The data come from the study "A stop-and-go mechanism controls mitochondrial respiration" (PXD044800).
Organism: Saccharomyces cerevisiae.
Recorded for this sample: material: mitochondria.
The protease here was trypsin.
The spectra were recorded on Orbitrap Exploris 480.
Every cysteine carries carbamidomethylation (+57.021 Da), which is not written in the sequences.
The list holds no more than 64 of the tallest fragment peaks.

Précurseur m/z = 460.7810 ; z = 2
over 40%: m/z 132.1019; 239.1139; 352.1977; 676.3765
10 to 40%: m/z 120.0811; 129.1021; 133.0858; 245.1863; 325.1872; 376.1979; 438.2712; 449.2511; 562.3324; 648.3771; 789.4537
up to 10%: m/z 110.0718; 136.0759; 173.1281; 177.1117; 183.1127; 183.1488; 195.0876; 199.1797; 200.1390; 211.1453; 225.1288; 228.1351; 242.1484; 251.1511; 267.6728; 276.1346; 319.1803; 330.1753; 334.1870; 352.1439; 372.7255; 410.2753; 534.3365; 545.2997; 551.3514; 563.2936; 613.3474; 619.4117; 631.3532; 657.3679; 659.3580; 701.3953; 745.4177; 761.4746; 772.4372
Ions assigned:
132.1019,y1
245.1863,y2
239.1139,b2
352.1977,b3
449.2511,b4
225.1288,b4 2+
562.3324,b5
676.3765,b6
789.4537,b7
334.1870,b3-H2O
330.1753,b6-NH3 2+
772.4372,b7-NH3
534.3365,a5
183.1488,internal LP-CO
200.1390,internal LN-CO
211.1453,internal LP
228.1351,internal LN
251.1511,internal HL
325.1872,internal PLN
438.2712,internal LPLN
110.0718,H immonium
Top hit: THLPLNLI [firm, 99%]
PTMs: none
Molecular formula: C43H73N11O11
Theoretical neutral mass: 919.5491 Da
Mass error: -1.8 ppm
Explained intensity: 67%
Bond coverage: 6 of 7
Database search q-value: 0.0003
Observed mass: 919.547 Da